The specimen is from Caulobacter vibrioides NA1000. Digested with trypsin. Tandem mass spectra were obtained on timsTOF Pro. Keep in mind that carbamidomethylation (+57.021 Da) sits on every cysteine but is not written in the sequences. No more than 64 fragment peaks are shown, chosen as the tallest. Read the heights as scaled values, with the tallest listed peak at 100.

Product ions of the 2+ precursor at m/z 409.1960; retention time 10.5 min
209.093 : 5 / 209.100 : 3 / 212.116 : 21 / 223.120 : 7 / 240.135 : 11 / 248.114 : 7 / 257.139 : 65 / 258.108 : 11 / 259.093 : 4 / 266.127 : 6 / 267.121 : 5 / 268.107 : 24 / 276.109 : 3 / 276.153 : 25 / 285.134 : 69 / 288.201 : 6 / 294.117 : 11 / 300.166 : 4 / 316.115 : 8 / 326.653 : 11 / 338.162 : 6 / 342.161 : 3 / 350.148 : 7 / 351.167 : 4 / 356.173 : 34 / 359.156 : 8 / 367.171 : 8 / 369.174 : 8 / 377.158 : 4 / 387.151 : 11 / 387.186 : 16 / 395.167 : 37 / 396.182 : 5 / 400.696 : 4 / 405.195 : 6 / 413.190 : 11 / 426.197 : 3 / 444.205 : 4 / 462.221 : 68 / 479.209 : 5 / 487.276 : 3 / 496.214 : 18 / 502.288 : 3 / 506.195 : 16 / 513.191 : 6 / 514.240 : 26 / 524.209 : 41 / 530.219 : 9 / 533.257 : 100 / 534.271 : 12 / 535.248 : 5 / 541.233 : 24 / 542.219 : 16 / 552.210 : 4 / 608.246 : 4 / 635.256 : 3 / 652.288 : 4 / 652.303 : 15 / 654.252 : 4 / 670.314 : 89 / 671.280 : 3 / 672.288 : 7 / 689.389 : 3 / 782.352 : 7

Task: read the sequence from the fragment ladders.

Precursor at m/z 409.1960 and 2+, hence neutral mass 816.377 Da.

With water plus a proton (19.018) as the starting point, the y ladder from the C-terminus reads:
y2 276.153: +257.135 = perhaps A + W, or E + K, or R + T (order unknown)
y3 405.195: +129.042 = E
y4 462.221: +57.026 = G
y5 533.257: +71.036 = A
y6 670.314: +137.057 = H
Remaining mass between the last y ion and MH+: 147.07 = F

Starting from a proton (1.007), the b series reads from the N-terminus:
b2 285.134: +284.127 = perhaps F + H (order unknown)
b3 356.173: +71.039 = A
b4 413.190: +57.017 = G
b6 671.280: +258.090 = possibly E + E
Last b ion to whole peptide (MH+, less water): 128.09 = K

From b 671.280, y 276.153 and the neutral mass: 129.04 = E

The matching peptide is FHAGEEK; 816.377 Da is its calculated mass.

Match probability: 0.99
Peak identities: 276.153 (y2), 405.195 (y3), 462.221 (y4), 533.257 (y5), 670.314 (y6), 285.134 (b2), 356.173 (b3), 413.190 (b4), 671.280 (b6), 387.186 (y3-18), 444.205 (y4-18), 652.303 (y6-18), 326.653 (y6-18^2+), 267.121 (b2-18), 338.162 (b3-18), 257.139 (a2), 258.108 (int. AGE), 259.093 (int. EE), 316.115 (int. GEE), 387.151 (int. AGEE), 395.167 (int. HAGE)